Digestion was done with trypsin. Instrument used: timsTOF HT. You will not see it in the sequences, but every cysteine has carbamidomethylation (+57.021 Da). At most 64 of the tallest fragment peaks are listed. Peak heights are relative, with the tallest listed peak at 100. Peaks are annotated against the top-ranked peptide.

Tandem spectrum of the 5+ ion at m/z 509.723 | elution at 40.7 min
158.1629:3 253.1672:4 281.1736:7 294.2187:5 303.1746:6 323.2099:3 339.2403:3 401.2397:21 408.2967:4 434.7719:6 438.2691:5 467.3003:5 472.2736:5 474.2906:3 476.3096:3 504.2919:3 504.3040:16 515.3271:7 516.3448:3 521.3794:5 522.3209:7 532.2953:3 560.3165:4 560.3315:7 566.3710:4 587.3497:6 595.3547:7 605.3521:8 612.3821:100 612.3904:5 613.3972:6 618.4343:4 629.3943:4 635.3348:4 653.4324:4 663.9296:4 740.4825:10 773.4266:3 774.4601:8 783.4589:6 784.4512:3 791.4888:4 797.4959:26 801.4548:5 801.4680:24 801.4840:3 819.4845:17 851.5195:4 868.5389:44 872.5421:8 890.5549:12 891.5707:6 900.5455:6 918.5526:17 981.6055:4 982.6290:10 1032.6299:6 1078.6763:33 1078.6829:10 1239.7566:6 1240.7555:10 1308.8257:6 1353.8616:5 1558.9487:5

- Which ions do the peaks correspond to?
  253.1672 b2-NH3; 303.1746 y2; 323.2099 PKP internal; 339.2403 KPL internal; 401.2397 b7-H2O^2; 434.7719 y8^2; 438.2691 PIVQ internal; 467.3003 PIAGK internal; 476.3096 a4; 504.3040 b4; 515.3271 y4; 587.3497 b5-H2O; 595.3547 y5-NH3; 605.3521 b5; 612.3821 y5; 740.4825 y6; 791.4888 a7; 797.4959 y7; 801.4680 b7-H2O; 819.4845 b7; 851.5195 y8-NH3; 868.5389 y8; 890.5549 a8; 900.5455 b8-H2O; 918.5526 b8; 981.6055 y9; 1078.6763 y10; 1240.7555 b11

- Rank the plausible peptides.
  LRPHTLTVPKPLIPIAGKPIVQR (0.99)

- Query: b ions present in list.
  b4, b5, b7, b8 and b11.